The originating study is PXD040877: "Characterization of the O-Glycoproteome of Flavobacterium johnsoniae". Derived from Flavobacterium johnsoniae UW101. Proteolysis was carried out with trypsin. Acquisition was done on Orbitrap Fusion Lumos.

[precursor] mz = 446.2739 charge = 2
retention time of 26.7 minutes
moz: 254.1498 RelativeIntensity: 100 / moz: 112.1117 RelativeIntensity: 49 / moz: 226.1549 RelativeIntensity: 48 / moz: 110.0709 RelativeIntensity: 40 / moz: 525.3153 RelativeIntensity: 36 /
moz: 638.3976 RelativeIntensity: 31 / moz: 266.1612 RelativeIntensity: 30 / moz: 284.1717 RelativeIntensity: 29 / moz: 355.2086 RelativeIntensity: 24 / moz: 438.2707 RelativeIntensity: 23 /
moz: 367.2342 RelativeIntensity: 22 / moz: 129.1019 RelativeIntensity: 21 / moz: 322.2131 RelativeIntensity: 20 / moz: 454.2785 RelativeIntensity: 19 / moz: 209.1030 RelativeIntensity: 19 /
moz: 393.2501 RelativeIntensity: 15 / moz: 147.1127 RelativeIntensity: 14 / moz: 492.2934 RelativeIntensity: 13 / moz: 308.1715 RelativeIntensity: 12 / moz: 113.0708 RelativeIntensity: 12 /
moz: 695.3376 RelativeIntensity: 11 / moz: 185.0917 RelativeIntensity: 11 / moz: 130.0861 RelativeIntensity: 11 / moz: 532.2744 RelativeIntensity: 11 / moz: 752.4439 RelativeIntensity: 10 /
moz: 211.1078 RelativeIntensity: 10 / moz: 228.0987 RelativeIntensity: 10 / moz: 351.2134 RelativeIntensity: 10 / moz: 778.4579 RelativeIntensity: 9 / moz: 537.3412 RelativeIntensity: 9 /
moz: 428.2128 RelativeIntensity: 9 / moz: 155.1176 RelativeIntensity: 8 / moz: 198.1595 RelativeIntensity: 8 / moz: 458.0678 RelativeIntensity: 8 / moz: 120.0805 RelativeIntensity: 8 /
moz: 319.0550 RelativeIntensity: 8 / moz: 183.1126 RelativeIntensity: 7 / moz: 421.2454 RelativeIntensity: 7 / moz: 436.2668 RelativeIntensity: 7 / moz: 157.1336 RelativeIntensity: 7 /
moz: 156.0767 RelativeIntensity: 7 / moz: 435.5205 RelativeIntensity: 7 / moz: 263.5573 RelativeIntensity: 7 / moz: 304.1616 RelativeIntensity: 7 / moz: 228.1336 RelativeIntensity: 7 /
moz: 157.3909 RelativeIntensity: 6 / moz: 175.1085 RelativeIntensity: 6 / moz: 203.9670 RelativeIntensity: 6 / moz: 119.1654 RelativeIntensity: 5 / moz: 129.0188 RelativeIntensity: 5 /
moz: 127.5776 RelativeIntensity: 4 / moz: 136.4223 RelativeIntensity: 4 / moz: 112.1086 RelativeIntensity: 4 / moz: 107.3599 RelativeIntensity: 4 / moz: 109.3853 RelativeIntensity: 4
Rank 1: [Delta:H(2)C(2)]-INLAVAHK (prob. 90%)
Monoisotopic mass: 890.5338 Da; Matched intensity: 68%; Cleavages seen: 7 of 7; Protein: 2,3-bisphosphoglycerate-independent phosphoglycerate mutase (gpmI, A5FJ26); Residues: 81-88; Residues the ladder does not order: none
Assignments: b2 = 254.1498; a1 = 112.1117; a2 = 226.1549; imm. H = 110.0709; y5 = 525.3153; y6 = 638.3976; y2-H2O = 266.1612; y2 = 284.1717; y3 = 355.2086; b4 = 438.2707; b3 = 367.2342; y1-H2O = 129.1019; y4 = 454.2785; int(AH) = 209.1030; y1 = 147.1127; int(VAH) = 308.1715; y1-NH3 = 130.0861; y7 = 752.4439; b5 = 537.3412; b4-NH3 = 421.2454; y4-H2O = 436.2668; int(NL) = 228.1336